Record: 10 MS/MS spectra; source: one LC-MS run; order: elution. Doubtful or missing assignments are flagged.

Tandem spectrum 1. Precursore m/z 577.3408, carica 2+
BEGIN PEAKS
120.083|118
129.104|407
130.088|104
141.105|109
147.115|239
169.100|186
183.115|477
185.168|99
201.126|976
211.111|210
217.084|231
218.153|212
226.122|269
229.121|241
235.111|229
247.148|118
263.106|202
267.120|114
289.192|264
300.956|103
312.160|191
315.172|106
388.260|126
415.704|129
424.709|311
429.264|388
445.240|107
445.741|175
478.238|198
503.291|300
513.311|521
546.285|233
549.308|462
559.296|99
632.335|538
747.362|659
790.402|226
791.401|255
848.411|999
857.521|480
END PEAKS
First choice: GAPAPIKEGVSK - 0.75
Measured neutral mass: 1152.667 Da
What each peak is: y10++ = 513.311 | y8+ = 857.521 | y1-H2O+ = 129.104 | y8++ = 429.264 | b3+ = 226.122 | y1+ = 147.115 | y1-NH3+ = 130.088

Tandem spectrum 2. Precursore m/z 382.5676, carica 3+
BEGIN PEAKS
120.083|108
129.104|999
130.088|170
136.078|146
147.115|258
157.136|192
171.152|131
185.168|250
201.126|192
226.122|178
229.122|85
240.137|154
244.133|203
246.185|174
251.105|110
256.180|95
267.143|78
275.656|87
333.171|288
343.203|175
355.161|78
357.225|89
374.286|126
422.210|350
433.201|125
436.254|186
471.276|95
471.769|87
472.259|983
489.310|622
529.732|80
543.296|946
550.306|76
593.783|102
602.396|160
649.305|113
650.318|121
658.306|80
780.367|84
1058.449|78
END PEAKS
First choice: RVTDAIDKVK with an M+1 precursor - 0.99
Monoisotopic mass: 1143.6612 Da; Measured neutral mass: 1144.681 Da (M+1 peak); Order taken from the database: R1-V2, T3-D4, D7-K8
What each peak is: y1-H2O+ = 129.104 | b4+ = 472.259 | b5+ = 543.296 | y4+ = 489.310 | y1+ = 147.115 | internal DK = 244.133 | internal VT = 201.126 | y8-H2O++ = 436.254 | internal DKV = 343.203 | y2+ = 246.185 | y1-NH3+ = 130.088 | y5+ = 602.396 | b2-NH3++ = 120.083 | b2+ = 256.180 | internal ID = 229.122

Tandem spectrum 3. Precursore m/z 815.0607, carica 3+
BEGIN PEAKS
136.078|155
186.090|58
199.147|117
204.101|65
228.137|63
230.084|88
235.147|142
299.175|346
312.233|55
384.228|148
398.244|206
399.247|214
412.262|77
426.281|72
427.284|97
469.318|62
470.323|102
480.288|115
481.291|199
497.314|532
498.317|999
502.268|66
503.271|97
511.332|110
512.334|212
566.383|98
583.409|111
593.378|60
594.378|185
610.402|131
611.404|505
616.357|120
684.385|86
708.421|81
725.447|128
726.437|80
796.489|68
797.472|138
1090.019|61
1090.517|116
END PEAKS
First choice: VYGEDGGQM(ox)PPKEADALTEYVR with an M+2 precursor - 0.35
Measured neutral mass: 2442.160 Da (M+2 peak)
What each peak is: Imm-Y = 136.078 | a2+ = 235.147 | y20++ iso1 = 1090.517 | y20++ = 1090.019

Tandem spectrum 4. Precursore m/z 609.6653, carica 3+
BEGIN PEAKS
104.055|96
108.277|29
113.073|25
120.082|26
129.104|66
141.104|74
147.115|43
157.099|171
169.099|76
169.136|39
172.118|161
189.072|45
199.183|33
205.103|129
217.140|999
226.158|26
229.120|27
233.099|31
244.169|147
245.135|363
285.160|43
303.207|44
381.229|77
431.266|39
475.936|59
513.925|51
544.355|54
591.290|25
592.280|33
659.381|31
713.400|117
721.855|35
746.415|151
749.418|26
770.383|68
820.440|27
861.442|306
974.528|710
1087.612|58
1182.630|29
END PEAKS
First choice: TMPAPVGEYSHVTIVPK with an M+1 precursor - 0.85
Monoisotopic mass: 1824.9444 Da; Measured neutral mass: 1825.974 Da (M+1 peak); Order taken from the database: T1-M2, P3-A4, P5-V15
What each peak is: y2+ = 244.169 | a2+ = 205.103 | y13++ = 713.400 | Imm-M = 104.055 | y1-H2O+ = 129.104 | y1+ = 147.115 | b2+ = 233.099 | y2-H2O+ = 226.158

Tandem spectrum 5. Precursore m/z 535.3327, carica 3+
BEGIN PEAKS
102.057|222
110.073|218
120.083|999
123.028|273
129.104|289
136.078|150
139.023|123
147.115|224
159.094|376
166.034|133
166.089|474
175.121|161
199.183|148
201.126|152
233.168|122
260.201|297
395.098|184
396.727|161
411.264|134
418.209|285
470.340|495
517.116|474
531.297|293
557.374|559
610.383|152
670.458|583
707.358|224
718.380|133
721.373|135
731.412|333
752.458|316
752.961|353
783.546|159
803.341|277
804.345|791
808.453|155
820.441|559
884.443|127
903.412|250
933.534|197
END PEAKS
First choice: VGQVHGELIISPILK with an M+1 precursor - 0.99
Monoisotopic mass: 1601.9505 Da; Measured neutral mass: 1602.976 Da (M+1 peak); Order taken from the database: G2-V4, H5-E7, P12-I13
What each peak is: y6+ = 670.458 | y5+ = 557.374 | b8+ = 820.441 | y4+ = 470.340 | y14++ iso1 = 752.961 | y14++ = 752.458 | y2+ = 260.201 | a2+ = 129.104 | b7+ = 707.358 | y1+ = 147.115 | Imm-E = 102.057 | Imm-H = 110.073 | b9+ = 933.534 | y7+ = 783.546 | y11++ = 610.383 | internal IISP = 411.264

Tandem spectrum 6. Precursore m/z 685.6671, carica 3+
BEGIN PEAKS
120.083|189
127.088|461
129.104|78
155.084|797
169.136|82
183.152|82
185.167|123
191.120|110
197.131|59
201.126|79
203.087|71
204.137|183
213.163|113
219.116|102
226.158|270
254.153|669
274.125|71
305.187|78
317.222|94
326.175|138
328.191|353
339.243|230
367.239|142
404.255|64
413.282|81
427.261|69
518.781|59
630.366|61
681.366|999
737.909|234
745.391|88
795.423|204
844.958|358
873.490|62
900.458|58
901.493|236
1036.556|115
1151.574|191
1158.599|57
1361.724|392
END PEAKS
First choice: unknown
Measured neutral mass: 2053.979 Da

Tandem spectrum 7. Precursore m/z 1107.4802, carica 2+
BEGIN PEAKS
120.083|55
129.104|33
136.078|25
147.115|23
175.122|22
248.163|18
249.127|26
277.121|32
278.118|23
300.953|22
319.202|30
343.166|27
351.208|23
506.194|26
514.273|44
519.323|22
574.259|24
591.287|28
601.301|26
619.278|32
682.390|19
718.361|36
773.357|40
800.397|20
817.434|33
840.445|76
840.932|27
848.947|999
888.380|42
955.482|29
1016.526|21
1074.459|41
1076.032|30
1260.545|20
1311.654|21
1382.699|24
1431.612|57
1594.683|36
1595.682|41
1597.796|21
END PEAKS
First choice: FEDNLYGNWWDSGDYGFK with an M+1 precursor - 0.99
Monoisotopic mass: 2211.9174 Da; Measured neutral mass: 2212.946 Da (M+1 peak); Order taken from the database: F1-E2, D3-N4, G7-N8, S12-D14, G16-F17
What each peak is: y12+ = 1431.612 | Imm-F = 120.083 | y4+ = 514.273 | y8+ = 888.380 | y9+ = 1074.459 | y13+ iso1 = 1595.682 | y7+ = 773.357 | y13+ = 1594.683 | y1-H2O+ = 129.104 | b2+ = 277.121 | b5+ = 619.278 | a5+ = 591.287 | internal DNL = 343.166 | b4+ = 506.194 | a2+ = 249.127 | Imm-Y = 136.078 | y3+ = 351.208 | y1+ = 147.115 | y10+ = 1260.545

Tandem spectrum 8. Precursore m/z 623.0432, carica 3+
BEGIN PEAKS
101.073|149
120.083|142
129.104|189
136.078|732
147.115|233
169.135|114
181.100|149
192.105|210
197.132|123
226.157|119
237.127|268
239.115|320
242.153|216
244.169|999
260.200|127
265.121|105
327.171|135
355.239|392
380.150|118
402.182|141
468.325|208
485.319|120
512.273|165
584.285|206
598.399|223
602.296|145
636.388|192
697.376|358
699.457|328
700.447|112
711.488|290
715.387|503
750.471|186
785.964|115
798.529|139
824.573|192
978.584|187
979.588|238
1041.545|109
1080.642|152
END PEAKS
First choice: THYVTLPTQIIQLIPK with an M+2 precursor - 0.99
Monoisotopic mass: 1864.0822 Da; Measured neutral mass: 1866.108 Da (M+2 peak); Order taken from the database: T1-H2, V4-T5, P7-Q9, Q12-I14
What each peak is: y2+ = 244.169 | Imm-Y = 136.078 | b6+ = 715.387 | internal QII = 355.239 | b6-H2O+ = 697.376 | b2+ = 239.115 | y6+ = 711.488 | y1+ = 147.115 | y5+ = 598.399 | internal QI = 242.153 | internal IIQL = 468.325 | b5-H2O+ = 584.285 | y7+ = 824.573 | y1-H2O+ = 129.104 | b9-H2O++ = 512.273 | Imm-Q = 101.073 | b5+ = 602.296 | b3+ = 402.182 | internal PTQ = 327.171 | y2-H2O+ = 226.157 | b9+ = 1041.545

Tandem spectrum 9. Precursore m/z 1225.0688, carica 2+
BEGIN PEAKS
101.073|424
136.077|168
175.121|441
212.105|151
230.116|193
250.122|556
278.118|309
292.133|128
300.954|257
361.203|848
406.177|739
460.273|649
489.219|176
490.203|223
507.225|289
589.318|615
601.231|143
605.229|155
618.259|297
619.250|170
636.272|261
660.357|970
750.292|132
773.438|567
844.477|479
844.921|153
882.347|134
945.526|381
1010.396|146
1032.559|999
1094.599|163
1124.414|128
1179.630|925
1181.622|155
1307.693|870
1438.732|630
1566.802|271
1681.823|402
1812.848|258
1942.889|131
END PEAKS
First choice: NYQTEMDQMQFSTALAEVWR with an M+1 precursor - 0.99
Monoisotopic mass: 2447.0886 Da; Measured neutral mass: 2448.123 Da (M+1 peak); Order taken from the database: N1-Y2
What each peak is: y9+ = 1032.559 | y5+ = 660.357 | y10+ = 1179.630 | y11+ = 1307.693 | y2+ = 361.203 | b3+ = 406.177 | y3+ = 460.273 | y12+ = 1438.732 | y4+ = 589.318 | y6+ = 773.438 | a2+ = 250.122 | y7+ = 844.477 | y1+ = 175.121 | Imm-Q = 101.073 | y14+ = 1681.823 | y8+ = 945.526 | b2+ = 278.118 | b5-H2O+ = 618.259 | b4+ = 507.225 | y13+ = 1566.802 | b5+ = 636.272 | b4-NH3+ = 490.203 | internal QT = 230.116 | b4-H2O+ = 489.219 | b5-NH3+ = 619.250 | Imm-Y = 136.077 | internal QT-H2O = 212.105 | b8+ = 1010.396 | b7+ = 882.347 | b6-NH3+ = 750.292 | internal YQ = 292.133 | b9-NH3+ = 1124.414

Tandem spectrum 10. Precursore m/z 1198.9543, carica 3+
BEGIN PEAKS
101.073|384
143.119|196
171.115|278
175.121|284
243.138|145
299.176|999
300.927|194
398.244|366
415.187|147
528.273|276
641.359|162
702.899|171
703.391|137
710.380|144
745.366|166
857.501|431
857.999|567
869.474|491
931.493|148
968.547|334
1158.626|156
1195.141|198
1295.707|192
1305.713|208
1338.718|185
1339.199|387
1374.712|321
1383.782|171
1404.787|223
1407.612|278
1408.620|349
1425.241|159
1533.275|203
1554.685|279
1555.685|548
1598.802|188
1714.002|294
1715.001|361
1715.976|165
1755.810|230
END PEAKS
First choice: GLQVMDTTASSLSMDN(deam)DIPLVVFNLNETGNIKR with an M+1 precursor - 0.90
Monoisotopic mass: 3592.7753 Da; Measured neutral mass: 3593.841 Da (M+1 peak); Order taken from the database: G1-L2, D6-T7, S10-I18, P19-V21, N24-K32
What each peak is: b3+ = 299.176 | y15++ iso1 = 857.999 | y15++ = 857.501 | y24++ = 1339.199 | Imm-Q = 101.073 | b4+ = 398.244 | y15+ iso1 = 1715.001 | y25++ = 1374.712 | y15+ = 1714.002 | y1+ = 175.121 | b2+ = 171.115 | y12+ = 1404.787 | y11+ = 1305.713 | y28++ = 1533.275 | a2+ = 143.119 | y29++ = 1598.802 | y12++ = 702.899 | b7+ = 745.366 | y26++ = 1425.241 | y10+ = 1158.626

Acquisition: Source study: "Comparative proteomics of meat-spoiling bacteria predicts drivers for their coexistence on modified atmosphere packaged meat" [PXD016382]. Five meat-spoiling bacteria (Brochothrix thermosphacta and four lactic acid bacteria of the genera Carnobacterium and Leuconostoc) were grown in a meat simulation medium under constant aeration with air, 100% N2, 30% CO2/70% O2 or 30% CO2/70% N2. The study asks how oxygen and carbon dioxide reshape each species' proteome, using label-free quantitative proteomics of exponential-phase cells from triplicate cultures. Recorded for this sample: material: bacterial cells; medium: meat simulation medium; time: exponential growth phase. Peptides were generated by digestion with trypsin. Instrument and fragmentation method: Q Exactive HF-X, HCD.